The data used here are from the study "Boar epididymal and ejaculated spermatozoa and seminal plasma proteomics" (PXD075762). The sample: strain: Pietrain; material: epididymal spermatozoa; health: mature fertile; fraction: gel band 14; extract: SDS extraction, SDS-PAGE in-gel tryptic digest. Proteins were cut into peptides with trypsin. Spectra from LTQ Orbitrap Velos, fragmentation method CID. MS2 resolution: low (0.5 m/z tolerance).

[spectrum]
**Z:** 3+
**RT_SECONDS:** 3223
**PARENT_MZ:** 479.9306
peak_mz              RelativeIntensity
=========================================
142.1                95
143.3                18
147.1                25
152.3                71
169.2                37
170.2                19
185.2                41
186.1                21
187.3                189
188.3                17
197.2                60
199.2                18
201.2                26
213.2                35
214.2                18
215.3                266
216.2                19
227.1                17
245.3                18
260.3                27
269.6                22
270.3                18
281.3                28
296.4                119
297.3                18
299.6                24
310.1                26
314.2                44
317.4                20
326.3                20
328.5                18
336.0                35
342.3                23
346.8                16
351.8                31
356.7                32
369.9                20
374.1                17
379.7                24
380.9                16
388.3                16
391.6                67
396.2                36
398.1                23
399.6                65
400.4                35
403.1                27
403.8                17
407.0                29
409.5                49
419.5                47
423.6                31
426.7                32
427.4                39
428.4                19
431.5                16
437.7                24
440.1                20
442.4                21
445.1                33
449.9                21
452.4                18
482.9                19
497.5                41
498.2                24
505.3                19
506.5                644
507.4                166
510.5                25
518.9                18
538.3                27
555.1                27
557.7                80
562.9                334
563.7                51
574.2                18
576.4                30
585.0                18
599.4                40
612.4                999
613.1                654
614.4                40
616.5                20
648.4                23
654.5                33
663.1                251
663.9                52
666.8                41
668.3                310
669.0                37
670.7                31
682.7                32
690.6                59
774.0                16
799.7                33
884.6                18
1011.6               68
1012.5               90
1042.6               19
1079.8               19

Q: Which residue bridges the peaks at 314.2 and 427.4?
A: The gap comes to 113.2. The residue that fits is leucine or isoleucine (L/I), residue mass 113.1.

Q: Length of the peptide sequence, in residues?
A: A total of 12 residues.

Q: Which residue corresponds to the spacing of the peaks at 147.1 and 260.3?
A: The interval measures 113.2 and matches leucine or isoleucine (L/I), residue mass 113.1.

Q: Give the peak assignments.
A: 612.4 y10^2+, 506.5 y8^2+, 562.9 y9^2+, 215.3 b2, 663.1 y11^2+, 187.3 a2, 296.4 b3-H2O, 557.7 y4, 1011.6 y8, 197.2 b2-H2O, 314.2 b3, 427.4 b4, 260.3 y2, 147.1 y1

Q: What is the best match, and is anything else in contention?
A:
1. LTVLPDELC(+57.02)HLK: high